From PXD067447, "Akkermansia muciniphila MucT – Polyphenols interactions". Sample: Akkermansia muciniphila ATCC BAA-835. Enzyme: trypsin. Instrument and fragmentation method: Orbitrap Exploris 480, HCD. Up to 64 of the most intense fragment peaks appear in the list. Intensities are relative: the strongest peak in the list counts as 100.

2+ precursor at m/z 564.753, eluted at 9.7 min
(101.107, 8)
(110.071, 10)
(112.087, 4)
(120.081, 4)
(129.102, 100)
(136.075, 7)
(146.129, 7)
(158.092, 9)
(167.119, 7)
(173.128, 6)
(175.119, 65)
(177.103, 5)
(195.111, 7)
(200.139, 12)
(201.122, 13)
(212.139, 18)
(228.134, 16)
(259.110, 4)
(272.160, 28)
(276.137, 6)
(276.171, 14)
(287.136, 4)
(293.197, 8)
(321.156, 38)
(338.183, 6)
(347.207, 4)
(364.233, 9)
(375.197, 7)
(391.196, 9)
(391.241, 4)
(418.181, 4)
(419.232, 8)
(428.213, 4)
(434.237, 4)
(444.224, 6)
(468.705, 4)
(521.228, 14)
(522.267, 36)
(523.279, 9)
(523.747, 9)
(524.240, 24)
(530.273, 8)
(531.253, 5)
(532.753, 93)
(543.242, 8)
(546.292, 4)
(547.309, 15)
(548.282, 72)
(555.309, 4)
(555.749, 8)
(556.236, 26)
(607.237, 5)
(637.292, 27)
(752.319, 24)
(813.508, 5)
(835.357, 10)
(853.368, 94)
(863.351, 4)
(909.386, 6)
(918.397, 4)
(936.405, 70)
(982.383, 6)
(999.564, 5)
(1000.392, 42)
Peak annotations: 101.107 -> a1 | 112.087 -> imm. R-NH3 | 120.081 -> imm. F | 158.092 -> y1-NH3 | 175.119 -> y1 | 212.139 -> b2-CH4SO | 259.110 -> b2-NH3 | 276.137 -> b2 | 287.136 -> y2-NH3 | 375.197 -> y3 | 418.181 -> y7-H2O++ | 428.213 -> b4-CH4SO | 522.267 -> y4 | 532.753 -> precursor-CH4SO++ | 543.242 -> b5-CH4SO | 555.749 -> precursor-H2O++ | 556.236 -> precursor-NH3++ | 607.237 -> b5 | 637.292 -> y5 | 752.319 -> y6 | 835.357 -> y7-H2O | 853.368 -> y7 | 936.405 -> y8-CH4SO | 982.383 -> y8-H2O | 1000.392 -> y8
First choice: KM[+15.9949]TDDFAER
Conf.: secure, 99%
Could also be: none close
Molecular formula: C46H73N13O18S | Explained intensity: 53% | Bond coverage: 7 of 8 | Observed mass: 1127.491 Da